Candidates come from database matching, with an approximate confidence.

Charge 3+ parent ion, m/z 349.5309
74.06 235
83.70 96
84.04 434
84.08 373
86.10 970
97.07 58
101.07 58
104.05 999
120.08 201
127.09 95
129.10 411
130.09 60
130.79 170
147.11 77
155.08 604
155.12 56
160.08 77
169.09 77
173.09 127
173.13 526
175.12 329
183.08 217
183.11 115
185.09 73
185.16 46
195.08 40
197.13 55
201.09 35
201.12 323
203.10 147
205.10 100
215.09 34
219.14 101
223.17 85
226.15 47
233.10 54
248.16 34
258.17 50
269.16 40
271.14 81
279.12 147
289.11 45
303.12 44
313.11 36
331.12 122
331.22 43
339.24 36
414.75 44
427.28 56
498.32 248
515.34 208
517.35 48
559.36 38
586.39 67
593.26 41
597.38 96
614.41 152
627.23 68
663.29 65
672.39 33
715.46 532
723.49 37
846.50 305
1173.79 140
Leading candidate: EAMTVAIRR
Est. probability: 99%
Calculated mass: 1045.5702 Da
Precursor mass error: +0.6 ppm
Explained intensity: 60%
Backbone bonds with an ion: 6 of 8
Precursor neutral mass: 1045.571 Da
Order taken from the database: E1-A2, A6-I7
Annotated peaks:
Imm-M: 104.05
Imm-L/I: 86.10
y6: 715.46
internal-TV-CO: 173.13
Imm-E-H2O: 84.04
y1: 175.12
internal-TV: 201.12
y7: 846.50
y4-NH3: 498.32
Imm-T: 74.06
b2-H2O: 183.08
y4: 515.34
y5: 614.41
a2: 173.09
internal-TV-H2O: 183.11
internal-MT-CO: 205.10
y5-NH3: 597.38
y3-NH3: 427.28
internal-MT: 233.10
y4++: 258.17
y7-H2O++: 414.75
y2: 331.22
b2: 201.09
internal-MT-H2O: 215.09

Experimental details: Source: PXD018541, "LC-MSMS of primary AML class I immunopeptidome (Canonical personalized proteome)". Species sampled: Homo sapiens. Sample conditions: material: leukemic blasts; clinical group: acute myeloid leukemia; extract: MHC class I peptides. These peptides were analyzed without prior protease digestion. Instrument used: Q Exactive HF.